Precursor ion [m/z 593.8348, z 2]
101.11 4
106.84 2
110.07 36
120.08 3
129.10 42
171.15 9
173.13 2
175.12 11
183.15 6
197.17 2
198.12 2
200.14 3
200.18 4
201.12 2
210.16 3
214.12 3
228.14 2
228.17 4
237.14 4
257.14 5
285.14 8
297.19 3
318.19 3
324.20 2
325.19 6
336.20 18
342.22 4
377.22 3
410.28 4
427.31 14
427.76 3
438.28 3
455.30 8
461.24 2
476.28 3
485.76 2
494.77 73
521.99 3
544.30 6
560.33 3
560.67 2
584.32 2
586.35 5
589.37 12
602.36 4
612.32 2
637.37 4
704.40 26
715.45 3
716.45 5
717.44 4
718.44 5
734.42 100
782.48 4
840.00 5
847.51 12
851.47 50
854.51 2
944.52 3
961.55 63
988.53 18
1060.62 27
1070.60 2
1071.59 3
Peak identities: 110.07 -> immonium H, 120.08 -> immonium F, 171.15 -> a2, 173.13 -> int. VT-CO, 175.12 -> y1, 201.12 -> int. VT, 237.14 -> int. VH, 257.14 -> int. HF-CO, 285.14 -> int. HF, 318.19 -> b3-H2O, 336.20 -> b3, 377.22 -> y3, 476.28 -> y4, 485.76 -> y8-H2O++, 494.77 -> y8++, 544.30 -> y9++, 589.37 -> y5, 704.40 -> y6, 851.47 -> y7, 988.53 -> y8
Best candidate: VVHFDLVTTR - 99%
Modified residues: none
Formula: C54H87N15O15
Calculated monoisotopic mass: 1185.6506 Da
Share of listed intensity explained: 43%
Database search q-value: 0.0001
Observed mass: 1185.655 Da
Order not shown by the fragments: none

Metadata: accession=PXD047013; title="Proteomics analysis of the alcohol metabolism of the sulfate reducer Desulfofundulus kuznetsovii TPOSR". Species of origin: Desulfofundulus sp. TPOSR. Conditions of this sample: strain: TPOSR (DSM 110707); genome: GCF_011393055.1; material: cells; treatment: lactate (20 mM) as electron donor; time: mid-exponential phase. Digestion protease: trypsin. Instrument = Orbitrap Exploris 480; fragmentation = HCD.